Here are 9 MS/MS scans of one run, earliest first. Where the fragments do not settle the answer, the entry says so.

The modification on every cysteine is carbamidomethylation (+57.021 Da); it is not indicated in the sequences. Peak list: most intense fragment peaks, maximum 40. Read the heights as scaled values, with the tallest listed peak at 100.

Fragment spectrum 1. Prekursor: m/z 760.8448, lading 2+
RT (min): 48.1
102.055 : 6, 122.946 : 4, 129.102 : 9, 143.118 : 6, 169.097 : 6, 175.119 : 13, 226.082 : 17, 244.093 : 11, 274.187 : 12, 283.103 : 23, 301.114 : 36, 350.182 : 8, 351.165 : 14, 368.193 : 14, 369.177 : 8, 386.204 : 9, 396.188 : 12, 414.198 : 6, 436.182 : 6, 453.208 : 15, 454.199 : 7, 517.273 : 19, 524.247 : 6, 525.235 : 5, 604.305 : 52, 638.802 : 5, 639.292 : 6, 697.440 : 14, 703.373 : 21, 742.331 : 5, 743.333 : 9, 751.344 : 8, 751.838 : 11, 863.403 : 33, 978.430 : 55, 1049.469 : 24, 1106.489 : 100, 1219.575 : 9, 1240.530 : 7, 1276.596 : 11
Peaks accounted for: 175.12 y1; 274.19 y2; 517.27 y5; 604.31 y6; 703.37 y7; 863.40 y8; 978.43 y9; 1049.47 y10; 525.24 y10++; 1106.49 y11; 1219.58 y12; 1276.60 y13; 638.80 y13++; 244.09 b2; 301.11 b3; 414.20 b4; 386.20 y3-NH3; 226.08 b2-H2O; 283.10 b3-H2O; 396.19 b4-H2O; 453.21 b5-H2O; 524.25 b6-H2O; 102.06 a1; 751.34 prec-H2O++
Match: ENGLGADCVSGGEVR via the M+1 peak (confidence 99%)
Formula: C59H98N20O25S
Calculated mass: 1518.6733 Da
Protein match: Diaminopimelate decarboxylase (lysA, A0AAQ0LU00)
Order not fixed by the main ion series: E1-N2, G11-E13

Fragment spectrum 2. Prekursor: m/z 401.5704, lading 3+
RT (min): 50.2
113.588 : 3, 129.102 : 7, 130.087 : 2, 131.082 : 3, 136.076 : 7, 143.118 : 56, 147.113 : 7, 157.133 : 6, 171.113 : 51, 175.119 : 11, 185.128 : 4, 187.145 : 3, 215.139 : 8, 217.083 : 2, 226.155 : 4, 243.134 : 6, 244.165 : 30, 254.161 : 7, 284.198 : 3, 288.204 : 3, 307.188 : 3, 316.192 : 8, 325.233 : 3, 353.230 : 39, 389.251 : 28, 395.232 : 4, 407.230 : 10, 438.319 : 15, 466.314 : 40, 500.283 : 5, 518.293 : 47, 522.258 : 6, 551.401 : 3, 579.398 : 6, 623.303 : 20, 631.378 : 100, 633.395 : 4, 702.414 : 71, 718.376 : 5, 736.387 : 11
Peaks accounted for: 147.11 y1; 244.17 y2; 407.23 y3; 522.26 y4; 623.30 y5; 736.39 y6; 254.16 b2; 353.23 b3; 466.31 b4; 579.40 b5; 129.10 y1-H2O; 130.09 y1-NH3; 226.16 y2-H2O; 718.38 y6-H2O; 325.23 a3; 438.32 a4; 551.40 a5; 395.23 prec-H2O+++; 136.08 imm. Y
Match: RPVILTDYPK via the M+1 peak (confidence 99%)
Formula: C56H92N14O15
Calculated mass: 1200.6867 Da
Order not fixed by the main ion series: R1-P2

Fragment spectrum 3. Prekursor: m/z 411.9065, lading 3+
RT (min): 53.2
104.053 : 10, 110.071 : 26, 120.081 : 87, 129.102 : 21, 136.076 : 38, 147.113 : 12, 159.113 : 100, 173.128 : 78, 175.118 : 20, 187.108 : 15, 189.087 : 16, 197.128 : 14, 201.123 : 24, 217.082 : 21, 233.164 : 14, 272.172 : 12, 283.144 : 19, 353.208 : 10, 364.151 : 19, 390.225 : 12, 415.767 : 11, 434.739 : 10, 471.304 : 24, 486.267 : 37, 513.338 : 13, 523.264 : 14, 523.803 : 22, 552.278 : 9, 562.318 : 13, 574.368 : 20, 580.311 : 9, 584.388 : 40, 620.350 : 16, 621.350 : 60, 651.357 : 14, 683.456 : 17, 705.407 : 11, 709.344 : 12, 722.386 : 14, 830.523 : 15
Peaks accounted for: 175.12 y1; 272.17 y2; 471.30 y4; 584.39 y5; 683.46 y6; 830.52 y7; 415.77 y7++; 523.80 y9++; 187.11 b2; 159.11 a2; 364.15 internal-SEF; 120.08 imm. F
Match: SVSEFVLAKPR via the M+1 peak (confidence 99%)
Formula: C56H93N15O16
Calculated mass: 1231.6925 Da
Order not fixed by the main ion series: S1-V2, S3-E4, A8-K9

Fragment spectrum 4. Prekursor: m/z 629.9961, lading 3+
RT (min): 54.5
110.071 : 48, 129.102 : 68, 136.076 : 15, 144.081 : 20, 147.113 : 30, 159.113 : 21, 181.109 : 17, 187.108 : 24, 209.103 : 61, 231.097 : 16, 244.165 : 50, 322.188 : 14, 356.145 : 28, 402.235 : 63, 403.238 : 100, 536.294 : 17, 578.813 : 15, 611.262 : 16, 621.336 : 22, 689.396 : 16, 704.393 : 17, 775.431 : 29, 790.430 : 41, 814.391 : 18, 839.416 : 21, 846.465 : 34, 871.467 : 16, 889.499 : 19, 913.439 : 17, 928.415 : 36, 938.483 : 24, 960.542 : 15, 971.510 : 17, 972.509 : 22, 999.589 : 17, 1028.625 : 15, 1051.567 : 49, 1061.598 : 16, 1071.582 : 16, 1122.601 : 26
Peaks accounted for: 147.11 y1; 704.39 y7; 775.43 y8; 846.47 y9; 814.39 b9; 928.42 b10; 129.10 y1-H2O; 110.07 imm. H
Match: TFHAGGTAANIAANASITAK via the M+1 peak (confidence 90%)
Formula: C81H131N25O27
Calculated mass: 1885.9646 Da
Protein match: DNA-directed RNA polymerase subunit beta' (rpoC, A0A412Y7M5)
Order not fixed by the main ion series: T1-A9, N14-A19

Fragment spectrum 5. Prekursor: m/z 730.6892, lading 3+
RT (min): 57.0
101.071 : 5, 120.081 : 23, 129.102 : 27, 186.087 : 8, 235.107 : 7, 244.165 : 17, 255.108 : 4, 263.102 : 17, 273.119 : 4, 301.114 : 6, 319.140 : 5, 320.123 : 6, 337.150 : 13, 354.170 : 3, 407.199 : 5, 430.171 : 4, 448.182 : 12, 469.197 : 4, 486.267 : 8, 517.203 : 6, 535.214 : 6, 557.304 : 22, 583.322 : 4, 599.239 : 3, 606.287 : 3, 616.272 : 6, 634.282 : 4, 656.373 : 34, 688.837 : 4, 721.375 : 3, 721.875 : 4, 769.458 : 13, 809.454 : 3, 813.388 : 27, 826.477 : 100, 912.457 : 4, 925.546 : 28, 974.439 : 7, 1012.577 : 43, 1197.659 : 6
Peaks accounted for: 813.39 y7; 407.20 y7++; 912.46 y8; 974.44 y18++; 688.84 b13++; 120.08 imm. F
Match: LKDDTGEGADFKVPSAGYYR via the M+1 peak (confidence 60%)

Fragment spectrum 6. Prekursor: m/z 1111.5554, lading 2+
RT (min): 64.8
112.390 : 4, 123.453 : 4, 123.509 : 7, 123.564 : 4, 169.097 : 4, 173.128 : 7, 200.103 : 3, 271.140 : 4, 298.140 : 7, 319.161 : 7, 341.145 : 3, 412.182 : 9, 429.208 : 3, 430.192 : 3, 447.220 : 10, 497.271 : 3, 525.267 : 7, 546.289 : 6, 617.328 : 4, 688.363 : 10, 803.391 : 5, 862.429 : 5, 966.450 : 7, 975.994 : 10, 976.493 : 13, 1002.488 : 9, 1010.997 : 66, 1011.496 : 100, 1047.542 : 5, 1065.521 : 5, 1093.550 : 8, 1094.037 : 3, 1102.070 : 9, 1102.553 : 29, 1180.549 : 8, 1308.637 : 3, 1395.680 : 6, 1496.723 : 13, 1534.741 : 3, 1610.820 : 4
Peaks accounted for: 319.16 y3; 447.22 y4; 546.29 y5; 617.33 y6; 688.36 y7; 803.39 y8; 966.45 y9; 1065.52 y10; 1180.55 y11; 1308.64 y12; 1395.68 y13; 1496.72 y14; 862.43 y16++; 1011.00 y19++; 429.21 y4-H2O; 430.19 y4-NH3; 1002.49 y19-NH3++; 173.13 a2; 169.10 internal-PA; 298.14 internal-PAE; 412.18 internal-PAEN; 525.27 internal-PAENI; 1011.50 y19++ 13C
Match: SIPAENITSKDVYDAAVQGDK via the M+1 peak (confidence 99%)
Formula: C95H153N25O36
Calculated mass: 2220.0910 Da
Order not fixed by the main ion series: S1-I2, P3-E5, N6-I7, G19-K21

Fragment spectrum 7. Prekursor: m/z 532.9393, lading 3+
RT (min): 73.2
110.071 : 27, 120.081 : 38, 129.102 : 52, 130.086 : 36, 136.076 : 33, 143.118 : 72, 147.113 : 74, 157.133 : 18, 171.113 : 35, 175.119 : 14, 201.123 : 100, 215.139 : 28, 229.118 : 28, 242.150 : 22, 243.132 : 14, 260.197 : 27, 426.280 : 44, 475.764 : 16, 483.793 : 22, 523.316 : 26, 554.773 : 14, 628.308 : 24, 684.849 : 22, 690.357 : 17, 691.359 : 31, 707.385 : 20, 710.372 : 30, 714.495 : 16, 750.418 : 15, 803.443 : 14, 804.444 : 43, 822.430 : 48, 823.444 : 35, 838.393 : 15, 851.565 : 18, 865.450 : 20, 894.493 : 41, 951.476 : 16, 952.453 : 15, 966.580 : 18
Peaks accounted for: 175.12 y1; 750.42 y6; 865.45 y7; 554.77 y9++; 628.31 y10++; 684.85 y11++; 229.12 b2; 201.12 a2; 120.08 imm. F; 136.08 imm. Y
Match: DILFDQN(+0.98)GKYNLR (confidence 90%)
Formula: C71H109N19O23
Calculated mass: 1595.7944 Da
Order not fixed by the main ion series: D1-I2, D5-Q6, G8-L12

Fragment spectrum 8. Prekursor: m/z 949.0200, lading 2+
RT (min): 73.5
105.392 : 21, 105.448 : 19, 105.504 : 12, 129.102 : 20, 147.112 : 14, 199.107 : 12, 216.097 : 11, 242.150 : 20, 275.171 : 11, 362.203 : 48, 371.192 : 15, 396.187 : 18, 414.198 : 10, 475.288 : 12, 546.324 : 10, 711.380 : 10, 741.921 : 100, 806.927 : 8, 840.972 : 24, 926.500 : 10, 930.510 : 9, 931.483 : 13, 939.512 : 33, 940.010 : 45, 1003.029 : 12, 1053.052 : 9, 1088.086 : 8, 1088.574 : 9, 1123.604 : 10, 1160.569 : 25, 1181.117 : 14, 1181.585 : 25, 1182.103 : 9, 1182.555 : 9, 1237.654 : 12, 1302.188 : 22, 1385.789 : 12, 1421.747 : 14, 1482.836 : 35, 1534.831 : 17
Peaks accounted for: 147.11 y1; 275.17 y2; 362.20 y3; 475.29 y4; 546.32 y5; 1385.79 y12; 1482.84 y13; 741.92 y13++; 840.97 y15++; 216.10 b3; 414.20 b5; 1421.75 b14; 711.38 b14++; 1534.83 b15; 129.10 y1-H2O; 396.19 b5-H2O; 939.51 prec-H2O++; 940.01 prec-NH3++; 199.11 internal-TP; 242.15 internal-LQ
Match: GGTPTPPKEILQMAISQK via the M+1 peak (confidence 90%)
Formula: C83H142N22O26S
Calculated mass: 1895.0186 Da
Protein match: Pyruvate formate-lyase-activating enzyme (pflA, A0AAQ0LQ68)
Order not fixed by the main ion series: G1-T3, P4-T5, P7-M13

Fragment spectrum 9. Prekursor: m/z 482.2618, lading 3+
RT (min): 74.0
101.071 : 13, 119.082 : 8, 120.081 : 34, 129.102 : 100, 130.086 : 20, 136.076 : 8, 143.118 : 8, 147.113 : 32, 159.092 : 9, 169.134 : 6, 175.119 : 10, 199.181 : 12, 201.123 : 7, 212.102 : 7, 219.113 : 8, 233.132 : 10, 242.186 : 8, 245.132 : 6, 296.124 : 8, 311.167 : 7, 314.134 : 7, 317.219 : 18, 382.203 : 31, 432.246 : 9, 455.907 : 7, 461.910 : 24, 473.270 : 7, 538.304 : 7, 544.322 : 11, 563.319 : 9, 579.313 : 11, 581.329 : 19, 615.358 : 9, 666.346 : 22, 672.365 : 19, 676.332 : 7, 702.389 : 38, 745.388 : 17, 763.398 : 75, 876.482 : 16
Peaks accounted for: 147.11 y1; 317.22 y3; 432.25 y4; 579.31 y5; 666.35 y6; 763.40 y7; 382.20 y7++; 876.48 y8; 672.37 y12++; 129.10 y1-H2O; 130.09 y1-NH3; 242.19 y2-H2O; 745.39 y7-H2O; 120.08 imm. F
Match: TQ(-17.03)DIKLPSFDGLK (confidence 65%)

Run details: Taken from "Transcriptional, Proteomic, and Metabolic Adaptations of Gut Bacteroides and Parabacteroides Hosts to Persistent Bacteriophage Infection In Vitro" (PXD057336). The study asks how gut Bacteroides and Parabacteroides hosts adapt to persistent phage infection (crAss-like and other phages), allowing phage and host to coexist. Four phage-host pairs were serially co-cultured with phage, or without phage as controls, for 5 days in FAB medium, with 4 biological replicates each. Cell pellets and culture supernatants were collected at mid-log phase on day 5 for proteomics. Digested with trypsin. Fragmentation was carried out by HCD, with Orbitrap Exploris 480 as the instrument.